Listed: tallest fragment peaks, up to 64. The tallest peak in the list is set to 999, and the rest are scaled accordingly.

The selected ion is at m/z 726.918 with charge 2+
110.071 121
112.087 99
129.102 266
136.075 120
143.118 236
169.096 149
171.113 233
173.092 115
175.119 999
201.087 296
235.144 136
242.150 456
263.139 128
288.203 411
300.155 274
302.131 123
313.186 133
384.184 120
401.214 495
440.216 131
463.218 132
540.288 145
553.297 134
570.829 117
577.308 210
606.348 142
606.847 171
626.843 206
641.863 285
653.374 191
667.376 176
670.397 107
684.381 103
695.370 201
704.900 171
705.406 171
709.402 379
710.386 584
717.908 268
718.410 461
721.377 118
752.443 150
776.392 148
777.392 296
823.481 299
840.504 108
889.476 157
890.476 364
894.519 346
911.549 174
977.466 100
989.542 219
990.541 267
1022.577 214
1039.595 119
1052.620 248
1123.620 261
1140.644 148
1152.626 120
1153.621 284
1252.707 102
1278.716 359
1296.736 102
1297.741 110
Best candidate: GLAATQAAVLRPER, probability 0.99
PTMs: none
Formula: C62H109N21O19
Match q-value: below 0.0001
Species: Akkermansia muciniphila
Measured neutral mass: 1451.821 Da
Order not shown by the fragments: G1-L2, A8-V9, L10-R11, P12-E13
Peak annotations:
y1	175.119
y3	401.214
parent-NH3^2+	718.410
b3	242.150
b13	1278.716
y8-NH3	894.519
y7-NH3	823.481
y12^2+	641.863
parent-H2O^2+	717.908
y10-NH3	1123.620
b11	1052.620
a2	143.118
b2	171.113
y9-NH3	1022.577
y5-NH3	653.374
y8	911.549
y11^2+ iso1	606.847
y6-NH3	752.443
y10	1140.644
y4-NH3	540.288
y11^2+	606.348
b4	313.186
y3-NH3	384.184
y9	1039.595
y10^2+	570.829
internal AT	173.092
y7	840.504
y5	670.397
Imm-R-NH3	112.087
Probably mixed in: AEVYVLTKEEGGR, 2+, precursor 725.88. Ions: b2 201.087, b3 300.155, b4 463.218, y7 776.392, y8 889.476

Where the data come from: The material is from Akkermansia muciniphila ATCC BAA-835. Sample conditions: strain: MucT (ATCC BAA-835); material: cells; medium: basal medium; treatment: vehicle control; time: 21 h. The proteins underwent trypsin digestion. MS instrument: Orbitrap Exploris 480 | fragmentation: HCD.